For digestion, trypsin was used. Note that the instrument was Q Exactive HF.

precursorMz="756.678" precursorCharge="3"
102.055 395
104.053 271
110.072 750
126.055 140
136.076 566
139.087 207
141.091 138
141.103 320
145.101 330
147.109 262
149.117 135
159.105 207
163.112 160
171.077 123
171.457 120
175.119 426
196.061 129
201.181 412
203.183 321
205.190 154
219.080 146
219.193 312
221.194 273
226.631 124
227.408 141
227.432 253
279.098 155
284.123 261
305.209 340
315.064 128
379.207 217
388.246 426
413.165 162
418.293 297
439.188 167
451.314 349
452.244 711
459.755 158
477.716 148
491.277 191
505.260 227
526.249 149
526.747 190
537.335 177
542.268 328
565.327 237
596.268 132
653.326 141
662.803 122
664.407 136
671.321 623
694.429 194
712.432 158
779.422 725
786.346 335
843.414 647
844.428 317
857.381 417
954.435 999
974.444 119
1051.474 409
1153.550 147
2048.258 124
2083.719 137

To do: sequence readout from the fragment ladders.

Neutral precursor mass: 2267.012 Da, from m/z 756.678 at charge 3+.

y series read C-terminus first; origin at water plus a proton (19.018):
y1 175.119: +156.101 = R
y3 379.207: +204.088 = perhaps F + G (order unknown)
y4 542.268: +163.061 = Y
y5 671.321: +129.053 = E
y6 786.346: +115.025 = D
y7 857.381: +71.035 = A
y8 954.435: +97.054 = P
y9 1051.474: +97.039 = P
Final y -> MH+: 1216.55 = residues not identified by this step

b series, N-terminal end first, starting from the mass of a proton (1.007):
b1 452.244: +451.237 = M(+15.99) with the terminal +304.21
b2 565.327: +113.083 = L/I
b4 843.414: +278.087 = perhaps D + Y, or M + M(+15.99) (order unknown)
b5 974.444: +131.030 = M

b 974.444 plus y 1051.474 differs from the neutral mass plus two protons by 243.11 = perhaps G + W (order unknown)

Putting the steps together: [+304.2054]-M[+15.9949]L<gap 278.087>M<gap 243.11>PPADEY<gap 204.088>R. This is not a full sequence. Any L could be I.

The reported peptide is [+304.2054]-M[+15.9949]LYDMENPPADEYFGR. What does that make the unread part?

278.087: YD, 278.090 by calculation
243.11: EN, 243.086 by calculation
204.088: FG, 204.090 by calculation
The whole peptide comes to 2267.018 Da, against 2267.012 measured.

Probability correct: 99%
Ion assignments: 954.435 = y(8), 779.422 = b(4)-CH4SO, 452.244 = b(1), 843.414 = b(4), 671.321 = y(5), 136.076 = imm(Y), 175.119 = y(1), 857.381 = y(7), 1051.474 = y(9), 102.055 = imm(E), 305.209 = intact tag, 786.346 = y(6), 542.268 = y(4), 104.053 = imm(M), 284.123 = internal PAD, 565.327 = b(2), 379.207 = y(3), 526.747 = y(9)^2+ isotope, 537.335 = a(2), 413.165 = internal PADE, 526.249 = y(9)^2+, 477.716 = y(8)^2+, 1153.550 = b(7)-CH4SO, 974.444 = b(5)